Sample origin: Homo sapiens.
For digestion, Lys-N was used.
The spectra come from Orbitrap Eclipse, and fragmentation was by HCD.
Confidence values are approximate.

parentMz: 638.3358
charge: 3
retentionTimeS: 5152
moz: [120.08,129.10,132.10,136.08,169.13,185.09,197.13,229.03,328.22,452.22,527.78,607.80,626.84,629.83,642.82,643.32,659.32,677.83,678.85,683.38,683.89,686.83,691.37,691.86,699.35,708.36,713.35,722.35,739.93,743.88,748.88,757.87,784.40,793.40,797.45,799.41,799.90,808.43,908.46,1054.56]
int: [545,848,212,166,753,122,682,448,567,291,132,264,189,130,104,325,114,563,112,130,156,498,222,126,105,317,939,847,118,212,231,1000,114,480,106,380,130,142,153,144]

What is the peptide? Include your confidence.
{"KVGADLSHVFC(cam)ASAAAPVI": "high"}

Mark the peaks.
y1 132.10, y3 328.22, b8 808.43, b10 1054.56, b10²⁺ 527.78, b11²⁺ 607.80, b12²⁺ 643.32, b13²⁺ 686.83, b14²⁺ 722.35, b15²⁺ 757.87, b16²⁺ 793.40, b13-H2O²⁺ 677.83, b14-H2O²⁺ 713.35, b16-H2O²⁺ 784.40, int(PV-CO) 169.13, int(PV) 197.13, imm. F 120.08

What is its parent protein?
ATP-dependent (S)-NAD(P)H-hydrate dehydratase (NAXD, Q8IW45), residues 98 to 116.

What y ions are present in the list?
y1 and y3.

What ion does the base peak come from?
The peak at m/z 757.87 comes from b15²⁺, that is, the first 15 residues (KVGADLSHVFCASAA), charge 2+.

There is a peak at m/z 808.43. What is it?
Peak at m/z 808.43, assigned b8: the first 8 residues (KVGADLSH), charge 1+.